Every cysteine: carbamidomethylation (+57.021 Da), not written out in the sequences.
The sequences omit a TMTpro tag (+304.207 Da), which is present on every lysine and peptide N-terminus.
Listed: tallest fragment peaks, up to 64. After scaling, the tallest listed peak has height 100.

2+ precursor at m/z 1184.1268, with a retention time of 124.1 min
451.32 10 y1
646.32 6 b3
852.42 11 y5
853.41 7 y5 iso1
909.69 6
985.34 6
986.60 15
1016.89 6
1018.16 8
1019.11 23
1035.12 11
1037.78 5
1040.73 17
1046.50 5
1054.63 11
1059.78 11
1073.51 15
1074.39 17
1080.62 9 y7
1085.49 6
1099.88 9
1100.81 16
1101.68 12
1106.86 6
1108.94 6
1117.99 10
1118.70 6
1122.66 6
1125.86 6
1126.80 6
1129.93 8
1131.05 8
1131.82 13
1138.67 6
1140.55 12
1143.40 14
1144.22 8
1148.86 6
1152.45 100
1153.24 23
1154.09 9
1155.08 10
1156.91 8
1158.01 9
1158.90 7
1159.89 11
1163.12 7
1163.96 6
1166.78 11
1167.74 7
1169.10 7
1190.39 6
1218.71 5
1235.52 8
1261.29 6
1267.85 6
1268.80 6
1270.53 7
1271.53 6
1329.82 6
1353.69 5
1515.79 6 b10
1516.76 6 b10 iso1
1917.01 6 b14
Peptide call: VIEHIM[Oxidation]EDLDTNADK [90%]
PTMs: oxidation on M6; Formula: C89[13C]14H169N21[15N]4O35S; Monoisotopic mass: 2366.2285 Da; Mass error: +4.5 ppm; From protein: Protein S100-A9 (S100A9, P06702); Position in protein: 58-72; Taxon: Homo sapiens; Neutral mass: 2366.239 Da

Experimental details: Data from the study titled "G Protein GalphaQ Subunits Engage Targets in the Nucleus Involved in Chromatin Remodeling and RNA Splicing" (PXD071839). Species sampled: Homo sapiens. Recorded for this sample: strain: HEK293A; material: cells; extract: streptavidin pulldown of biotinylated proteins; multiplexed conditions: Galphaq(Q209L)-TurboID, Galphaq(wild type)-TurboID, TurboID-CaaX control. The peptides result from digestion with trypsin. Which instrument and fragmentation? Orbitrap Fusion and CID. Fragment m/z values are accurate only to about 0.5.